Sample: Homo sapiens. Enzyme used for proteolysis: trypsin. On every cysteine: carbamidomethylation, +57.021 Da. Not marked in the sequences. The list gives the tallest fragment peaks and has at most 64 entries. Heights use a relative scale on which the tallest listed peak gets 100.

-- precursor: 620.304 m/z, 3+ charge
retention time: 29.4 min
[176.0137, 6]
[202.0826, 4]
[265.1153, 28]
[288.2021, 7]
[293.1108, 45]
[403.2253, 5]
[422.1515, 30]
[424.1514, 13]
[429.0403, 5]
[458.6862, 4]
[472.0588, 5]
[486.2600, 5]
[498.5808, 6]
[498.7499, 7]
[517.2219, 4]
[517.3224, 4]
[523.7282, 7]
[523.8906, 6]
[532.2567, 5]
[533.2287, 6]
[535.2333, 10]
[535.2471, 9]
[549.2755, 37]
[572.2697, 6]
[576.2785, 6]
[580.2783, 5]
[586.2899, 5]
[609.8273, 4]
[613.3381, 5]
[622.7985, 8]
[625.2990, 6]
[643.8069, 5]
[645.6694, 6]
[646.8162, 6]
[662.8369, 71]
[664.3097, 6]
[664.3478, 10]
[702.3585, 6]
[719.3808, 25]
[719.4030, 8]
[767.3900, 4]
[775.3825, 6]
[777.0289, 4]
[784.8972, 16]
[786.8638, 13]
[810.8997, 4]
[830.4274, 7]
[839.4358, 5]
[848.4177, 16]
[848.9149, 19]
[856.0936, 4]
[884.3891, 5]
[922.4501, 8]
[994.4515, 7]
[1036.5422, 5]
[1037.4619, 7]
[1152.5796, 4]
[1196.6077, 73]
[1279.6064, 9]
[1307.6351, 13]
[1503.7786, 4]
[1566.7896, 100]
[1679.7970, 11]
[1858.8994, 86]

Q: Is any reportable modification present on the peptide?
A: No modifications to list.

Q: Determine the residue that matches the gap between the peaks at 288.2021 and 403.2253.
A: Measured gap 115.0232 versus residue mass 115.0269: a match to aspartate (D).

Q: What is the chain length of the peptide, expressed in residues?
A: It contains 16 residues.

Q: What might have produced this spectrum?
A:
1. YEELQVTAGRHGDDLR [near certain]

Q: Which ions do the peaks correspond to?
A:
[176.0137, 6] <unassigned>
[202.0826, 4] <unassigned>
[265.1153, 28] <a2>
[288.2021, 7] <y2>
[293.1108, 45] <b2>
[403.2253, 5] <y3>
[422.1515, 30] <b3>
[424.1514, 13] <unassigned>
[429.0403, 5] <unassigned>
[458.6862, 4] <unassigned>
[472.0588, 5] <unassigned>
[486.2600, 5] <unassigned>
[498.5808, 6] <unassigned>
[498.7499, 7] <y9^2>
[517.2219, 4] <b4-H2O>
[517.3224, 4] <unassigned>
[523.7282, 7] <unassigned>
[523.8906, 6] <unassigned>
[532.2567, 5] <unassigned>
[533.2287, 6] <unassigned>
[535.2333, 10] <b4>
[535.2471, 9] <unassigned>
[549.2755, 37] <y10^2>
[572.2697, 6] <unassigned>
[576.2785, 6] <unassigned>
[580.2783, 5] <unassigned>
[586.2899, 5] <unassigned>
[609.8273, 4] <unassigned>
[613.3381, 5] <unassigned>
[622.7985, 8] <unassigned>
[625.2990, 6] <unassigned>
[643.8069, 5] <unassigned>
[645.6694, 6] <unassigned>
[646.8162, 6] <unassigned>
[662.8369, 71] <y12^2>
[664.3097, 6] <unassigned>
[664.3478, 10] <unassigned>
[702.3585, 6] <unassigned>
[719.3808, 25] <y13^2>
[719.4030, 8] <unassigned>
[767.3900, 4] <unassigned>
[775.3825, 6] <y14-NH3^2>
[777.0289, 4] <unassigned>
[784.8972, 16] <unassigned>
[786.8638, 13] <unassigned>
[810.8997, 4] <unassigned>
[830.4274, 7] <unassigned>
[839.4358, 5] <unassigned>
[848.4177, 16] <y15^2>
[848.9149, 19] <y15^2 iso1>
[856.0936, 4] <unassigned>
[884.3891, 5] <unassigned>
[922.4501, 8] <unassigned>
[994.4515, 7] <unassigned>
[1036.5422, 5] <unassigned>
[1037.4619, 7] <unassigned>
[1152.5796, 4] <unassigned>
[1196.6077, 73] <y11>
[1279.6064, 9] <unassigned>
[1307.6351, 13] <y12-NH3>
[1503.7786, 4] <unassigned>
[1566.7896, 100] <y14>
[1679.7970, 11] <unassigned>
[1858.8994, 86] <p>

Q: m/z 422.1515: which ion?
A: m/z: 422.1515 | Ion: b3 | Description: the first 3 residues (YEE), charge 1+

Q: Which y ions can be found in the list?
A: y2, y3, y9, y10, y11, y12, y13, y14 and y15.